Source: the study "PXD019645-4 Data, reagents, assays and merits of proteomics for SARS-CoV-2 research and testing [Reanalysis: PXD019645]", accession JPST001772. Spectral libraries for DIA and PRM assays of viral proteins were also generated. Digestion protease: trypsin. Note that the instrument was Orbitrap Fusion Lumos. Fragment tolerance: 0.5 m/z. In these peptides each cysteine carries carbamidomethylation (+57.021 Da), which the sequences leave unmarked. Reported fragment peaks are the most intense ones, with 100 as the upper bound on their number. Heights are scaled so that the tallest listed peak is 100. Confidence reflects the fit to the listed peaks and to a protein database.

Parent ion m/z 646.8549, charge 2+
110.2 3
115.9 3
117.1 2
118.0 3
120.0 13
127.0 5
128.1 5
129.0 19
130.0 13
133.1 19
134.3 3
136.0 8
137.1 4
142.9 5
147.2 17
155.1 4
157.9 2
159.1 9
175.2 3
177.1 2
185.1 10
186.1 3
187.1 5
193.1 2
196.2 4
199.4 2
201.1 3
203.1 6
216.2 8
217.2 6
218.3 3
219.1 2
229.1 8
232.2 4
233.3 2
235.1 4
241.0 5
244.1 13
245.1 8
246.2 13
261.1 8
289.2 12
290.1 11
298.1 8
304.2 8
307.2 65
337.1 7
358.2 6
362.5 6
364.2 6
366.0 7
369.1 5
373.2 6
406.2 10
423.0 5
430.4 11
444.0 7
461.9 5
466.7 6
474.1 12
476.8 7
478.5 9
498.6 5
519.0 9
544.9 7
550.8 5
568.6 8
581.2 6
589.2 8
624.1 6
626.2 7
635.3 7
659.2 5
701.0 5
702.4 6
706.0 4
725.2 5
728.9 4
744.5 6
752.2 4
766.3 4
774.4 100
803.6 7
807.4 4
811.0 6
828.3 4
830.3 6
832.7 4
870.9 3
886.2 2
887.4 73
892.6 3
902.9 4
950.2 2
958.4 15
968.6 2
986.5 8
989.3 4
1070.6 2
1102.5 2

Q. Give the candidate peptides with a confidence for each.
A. FREILDLVCK (confidence 99%)

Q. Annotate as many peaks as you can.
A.
- 129.0: y1-H2O
- 147.2: y1
- 289.2: y2-H2O
- 304.2: b2
- 307.2: y2
- 406.2: y3
- 774.4: b6
- 887.4: b7
- 968.6: b8-H2O
- 986.5: b8

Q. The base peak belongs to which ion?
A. The peak at m/z 774.4 is b6: the first 6 residues (FREILD), charge 1+.

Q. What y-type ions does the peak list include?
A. y1, y2 and y3.

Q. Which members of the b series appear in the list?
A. b2, b6, b7 and b8.

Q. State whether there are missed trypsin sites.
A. Missed cleavage count: 1; located after R2.